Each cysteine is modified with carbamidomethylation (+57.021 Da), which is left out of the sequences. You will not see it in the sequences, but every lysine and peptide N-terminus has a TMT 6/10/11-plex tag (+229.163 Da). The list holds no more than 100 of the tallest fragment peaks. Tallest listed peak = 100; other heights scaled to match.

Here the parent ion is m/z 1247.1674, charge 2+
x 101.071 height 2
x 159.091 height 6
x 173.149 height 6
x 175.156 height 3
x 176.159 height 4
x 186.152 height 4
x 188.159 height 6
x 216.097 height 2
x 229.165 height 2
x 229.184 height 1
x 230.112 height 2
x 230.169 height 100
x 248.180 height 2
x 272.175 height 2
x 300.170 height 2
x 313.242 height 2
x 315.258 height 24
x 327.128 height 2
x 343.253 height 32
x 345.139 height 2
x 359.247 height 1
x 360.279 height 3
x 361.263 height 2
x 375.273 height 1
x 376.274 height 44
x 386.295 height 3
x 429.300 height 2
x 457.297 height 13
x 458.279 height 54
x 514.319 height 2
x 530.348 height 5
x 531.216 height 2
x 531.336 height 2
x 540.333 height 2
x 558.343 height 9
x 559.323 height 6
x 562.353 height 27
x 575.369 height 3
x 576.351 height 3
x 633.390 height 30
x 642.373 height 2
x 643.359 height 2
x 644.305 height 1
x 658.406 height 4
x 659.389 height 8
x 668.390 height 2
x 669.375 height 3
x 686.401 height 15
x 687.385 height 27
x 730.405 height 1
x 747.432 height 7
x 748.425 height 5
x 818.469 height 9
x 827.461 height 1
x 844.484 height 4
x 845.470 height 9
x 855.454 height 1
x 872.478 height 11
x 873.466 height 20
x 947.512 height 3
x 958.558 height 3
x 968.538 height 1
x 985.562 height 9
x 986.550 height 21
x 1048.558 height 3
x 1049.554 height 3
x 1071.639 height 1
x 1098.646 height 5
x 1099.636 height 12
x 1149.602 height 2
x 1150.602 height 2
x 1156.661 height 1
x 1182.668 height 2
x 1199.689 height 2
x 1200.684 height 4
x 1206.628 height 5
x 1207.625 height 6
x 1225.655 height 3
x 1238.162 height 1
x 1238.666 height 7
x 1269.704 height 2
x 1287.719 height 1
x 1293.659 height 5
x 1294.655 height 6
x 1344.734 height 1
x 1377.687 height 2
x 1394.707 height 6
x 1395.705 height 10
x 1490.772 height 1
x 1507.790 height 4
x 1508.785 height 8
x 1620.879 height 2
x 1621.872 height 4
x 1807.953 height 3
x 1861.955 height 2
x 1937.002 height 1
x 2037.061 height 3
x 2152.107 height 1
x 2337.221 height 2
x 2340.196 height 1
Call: INTQ(+0.98)WLLTSGTTEANAWK, about even
Identified fragments: Imm-W 159.091, int. NT 216.097, whole tag 230.169, int. WL-CO 272.175, int. WL 300.170, a1 315.258, int. NTQ(+0.98)-H2O 327.128, b1 343.253, int. NTQ(+0.98) 345.139, y1-NH3 359.247, y1 376.274, a2 429.300, b2 457.297, a3 530.348, int. NTQ(+0.98)W 531.216, b3-H2O 540.333, b3 558.343, y2 562.353, y3 633.390, a4 659.389, b4-H2O 669.375, b4 687.385, y4-NH3 730.405, y4 747.432, y5 818.469, a5 845.470, b5-H2O 855.454, b5 873.466, y6 947.512, a6 958.558, b6-H2O 968.538, b6 986.550, y7 1048.558, y7 13C 1049.554, a7 1071.639, b7 1099.636, y8 1149.602, y8 13C 1150.602, b8-H2O 1182.668, b8 1200.684, y9 1206.628, y9 13C 1207.625, parent-H2O++ 1238.162, parent-NH3++ 1238.666, b9-H2O 1269.704, b9 1287.719, y10 1293.659, y10 13C 1294.655, b10 1344.734, y11-NH3 1377.687, y11 1394.707, y11 13C 1395.705, y12-NH3 1490.772, y12 1507.790, y13 1620.879, y13 13C 1621.872

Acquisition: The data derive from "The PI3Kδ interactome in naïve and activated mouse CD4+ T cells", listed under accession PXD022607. Sample origin: Mus musculus. Conditions of this sample: material: CD4+ T cell blasts; extract: streptavidin affinity purification; mixed: p110δ-AviTag vs control pull-down, unstimulated vs TCR-stimulated. Digest: trypsin. Tandem mass spectra were obtained on Q Exactive Plus by means of HCD fragmentation.